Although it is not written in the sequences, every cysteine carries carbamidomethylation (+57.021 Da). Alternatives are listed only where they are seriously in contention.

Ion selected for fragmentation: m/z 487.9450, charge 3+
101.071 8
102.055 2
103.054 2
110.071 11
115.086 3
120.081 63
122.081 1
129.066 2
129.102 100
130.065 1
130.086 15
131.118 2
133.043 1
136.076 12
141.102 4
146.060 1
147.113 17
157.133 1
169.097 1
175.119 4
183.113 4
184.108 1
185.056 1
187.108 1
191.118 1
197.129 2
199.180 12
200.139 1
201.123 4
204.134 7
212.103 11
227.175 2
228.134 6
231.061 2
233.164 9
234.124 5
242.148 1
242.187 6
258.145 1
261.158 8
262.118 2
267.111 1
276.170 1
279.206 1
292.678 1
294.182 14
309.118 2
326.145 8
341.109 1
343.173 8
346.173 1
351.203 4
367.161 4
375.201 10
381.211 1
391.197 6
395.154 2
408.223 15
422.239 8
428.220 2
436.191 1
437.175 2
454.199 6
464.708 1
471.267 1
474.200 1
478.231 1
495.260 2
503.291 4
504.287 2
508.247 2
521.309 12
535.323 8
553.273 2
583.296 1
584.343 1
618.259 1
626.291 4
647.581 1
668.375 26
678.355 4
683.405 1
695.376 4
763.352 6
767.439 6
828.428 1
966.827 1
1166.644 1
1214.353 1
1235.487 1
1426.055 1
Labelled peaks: {"129.102": "y1-H2O", "120.081": "immonium F", "668.375": "y5", "147.113": "y1", "408.223": "y3", "130.086": "y1-NH3", "294.182": "y2", "521.309": "y4", "375.201": "y9^3", "101.071": "immonium Q", "261.158": "y4^2", "326.145": "PNN internal", "242.187": "b2", "767.439": "y6", "391.197": "y3-NH3", "678.355": "b6-NH3", "695.376": "b6", "504.287": "y4-NH3", "553.273": "PNNQV internal", "276.170": "y2-H2O", "471.267": "b8^2"}
Putative IDs:
1. LKPNNQVFLNFK | high, 99%
Modified residues: none | Elemental formula: C69H108N18O17 | Calculated mass: 1460.8140 Da | Share of listed intensity explained: 61% | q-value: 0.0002 | Protein: Malate:quinone oxidoreductase (mqo, O24913) | Order not fixed by the main ion series: L1-K2, N4-Q6

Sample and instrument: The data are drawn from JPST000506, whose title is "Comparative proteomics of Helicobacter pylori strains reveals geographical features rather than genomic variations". Experimental condition: organism: Helicobacter pylori. enzyme=trypsin.